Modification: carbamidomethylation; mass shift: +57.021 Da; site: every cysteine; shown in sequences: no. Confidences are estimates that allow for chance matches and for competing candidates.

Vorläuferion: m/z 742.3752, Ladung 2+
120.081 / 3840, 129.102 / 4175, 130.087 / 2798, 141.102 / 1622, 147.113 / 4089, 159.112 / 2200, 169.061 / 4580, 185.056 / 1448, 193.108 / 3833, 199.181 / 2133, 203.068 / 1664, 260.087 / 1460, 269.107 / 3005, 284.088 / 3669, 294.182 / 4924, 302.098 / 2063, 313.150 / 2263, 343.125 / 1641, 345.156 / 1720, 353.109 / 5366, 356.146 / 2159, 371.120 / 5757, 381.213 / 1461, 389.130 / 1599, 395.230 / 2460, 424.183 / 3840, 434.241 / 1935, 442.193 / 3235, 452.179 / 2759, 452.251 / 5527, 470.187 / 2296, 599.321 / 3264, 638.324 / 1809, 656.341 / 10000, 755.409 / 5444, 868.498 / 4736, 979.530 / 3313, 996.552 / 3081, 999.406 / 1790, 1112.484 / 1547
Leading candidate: EGDSVQLVGFGTFK 99%
Modified residues: none
Formula: C67H102N16O22
Monoisotopic mass: 1482.7355 Da
Error: +0.3 ppm
Intensity explained: 68%
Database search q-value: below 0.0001
From protein: DNA-binding protein HU-alpha (HU-2) (hupA, B4EYT5)
Residues: 38-51
Organism: Proteus mirabilis
Residues whose order the peaks leave open: E1-D3
Ion assignments: 147.113 = y1, 294.182 = y2, 395.230 = y3, 452.251 = y4, 599.321 = y5, 656.341 = y6, 755.409 = y7, 868.498 = y8, 996.552 = y9, 302.098 = b3, 389.130 = b4, 129.102 = y1-H2O, 130.087 = y1-NH3, 434.241 = y4-H2O, 638.324 = y6-H2O, 979.530 = y9-NH3, 169.061 = b2-H2O, 284.088 = b3-H2O, 371.120 = b4-H2O, 470.187 = b5-H2O, 185.056 = internal DS-H2O, 203.068 = internal DS, 260.087 = internal GDS, 120.081 = F immonium

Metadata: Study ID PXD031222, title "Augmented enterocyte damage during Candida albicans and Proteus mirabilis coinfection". The study covers Candida albicans and Proteus mirabilis HI4320. Sample conditions: strain: HI4320; medium: KBM cell culture medium; treatment: none (unconditioned medium); time: 5 h. The enzyme used for digestion was trypsin. Data acquired on Q Exactive HF.